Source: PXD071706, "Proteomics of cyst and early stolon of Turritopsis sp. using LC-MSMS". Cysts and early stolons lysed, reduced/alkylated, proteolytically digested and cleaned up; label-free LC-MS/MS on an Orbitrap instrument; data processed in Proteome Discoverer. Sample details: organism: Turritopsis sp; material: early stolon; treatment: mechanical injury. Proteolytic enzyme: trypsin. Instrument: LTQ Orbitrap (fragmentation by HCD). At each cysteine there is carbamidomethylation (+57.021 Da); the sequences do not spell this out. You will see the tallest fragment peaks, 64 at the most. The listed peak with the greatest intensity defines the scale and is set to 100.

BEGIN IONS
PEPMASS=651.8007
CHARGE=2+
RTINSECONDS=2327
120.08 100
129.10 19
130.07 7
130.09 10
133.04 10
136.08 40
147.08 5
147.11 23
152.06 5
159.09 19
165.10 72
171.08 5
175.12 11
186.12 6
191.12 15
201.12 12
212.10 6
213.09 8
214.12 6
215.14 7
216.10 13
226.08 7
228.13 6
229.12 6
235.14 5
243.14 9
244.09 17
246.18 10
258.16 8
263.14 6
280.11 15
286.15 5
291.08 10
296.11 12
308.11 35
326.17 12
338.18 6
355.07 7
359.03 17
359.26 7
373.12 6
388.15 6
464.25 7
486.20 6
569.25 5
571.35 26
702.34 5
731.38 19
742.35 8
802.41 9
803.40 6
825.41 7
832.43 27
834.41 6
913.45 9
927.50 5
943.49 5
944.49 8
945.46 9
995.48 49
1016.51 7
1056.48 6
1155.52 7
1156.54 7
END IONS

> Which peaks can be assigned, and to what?
  147.11 y1 +K
  246.18 y2 +V
  359.26 y3 +I
  571.35 y5 +PD
  731.38 y6 +C
  832.43 y7 +T
  995.48 y8 +Y
  1155.52 y9 +C
  308.11 b2 +FC
  129.10 y1-18
  130.09 y1-17
  569.25 y9-18^2
  280.11 a2
  201.12 DI-28 internal
  213.09 PD internal
  229.12 DI internal
  326.17 PDI internal
  373.12 CPD internal
  486.20 CPDI internal
  120.08 immonium F
  133.04 immonium C(cam)
  136.08 immonium Y

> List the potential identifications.
  FCYTCPDIVK (confidence 99%)

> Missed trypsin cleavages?
None present.

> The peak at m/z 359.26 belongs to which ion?
What appears at m/z 359.26 is y3, namely the last 3 residues (IVK), charge 1+.

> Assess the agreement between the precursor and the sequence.
Calculated m/z 651.7965 implies an error of +6.5 ppm.

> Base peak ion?
At m/z 120.08: immonium F, corresponding to the immonium ion of phenylalanine.